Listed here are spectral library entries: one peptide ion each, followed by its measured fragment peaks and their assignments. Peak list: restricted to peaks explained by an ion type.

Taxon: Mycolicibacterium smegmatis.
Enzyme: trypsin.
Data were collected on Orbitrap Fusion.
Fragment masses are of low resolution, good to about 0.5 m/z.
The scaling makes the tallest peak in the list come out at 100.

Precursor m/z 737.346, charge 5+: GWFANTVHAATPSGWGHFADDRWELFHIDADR
120.2,18% <immonium F>; 157.1,11% <y1-H2O>; 159.0,31% <immonium W>; 175.1,54% <y1>; 216.1,100% <a2>
226.1,11% <b2-H2O>; 244.1,93% <b2>; 290.1,9% <y2>; 361.3,46% <y3>; 362.1,10% <y3 13C>
391.2,10% <b3>; 476.1,16% <y4>; 528.2,10% <b10^2+>; 558.2,13% <b5-H2O or y9^2+>; 576.2,11% <b5>
589.3,18% <y5>; 651.5,12% <y10^2+>; 677.5,10% <b6>; 787.1,49% <y12^2+>; 843.3,68% <y21^3+>
913.6,13% <b8>; 953.6,50% <y15^2+>; 1022.1,23% <y16^2+>; 1050.7,21% <y17^2+>; 1172.2,10% <y19^2+>
1264.3,50% <y21^2+>; 1350.5,18% <y23^2+>
How sure: 99%

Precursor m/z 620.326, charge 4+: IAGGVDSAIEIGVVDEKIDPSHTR
157.1,37% <a2 or y1-H2O>; 175.1,31% <y1>; 185.2,35% <b2>; 214.3,8% <a3>; 225.1,8% <b3-NH3>
242.2,10% <b3>; 299.3,13% <b4 or y5^2+>; 398.3,10% <b5>; 413.2,11% <y3>; 477.4,12% <y8^2+>
500.4,9% <y4>; 597.3,100% <y5>; 598.4,38% <y5 13C>; 649.0,30% <y11^2+>; 671.4,27% <b8>
712.3,27% <y6>; 727.1,61% <y13^2+>; 783.7,30% <y14^2+>; 825.5,21% <y7>; 826.5,13% <y7 13C>
848.2,20% <y15^2+>; 904.7,13% <y16^2+>; 953.6,7% <y8>; 983.6,6% <y18^2+>; 1082.6,7% <y9>
1197.7,9% <y10>; 1296.8,7% <y11>
How sure: 99%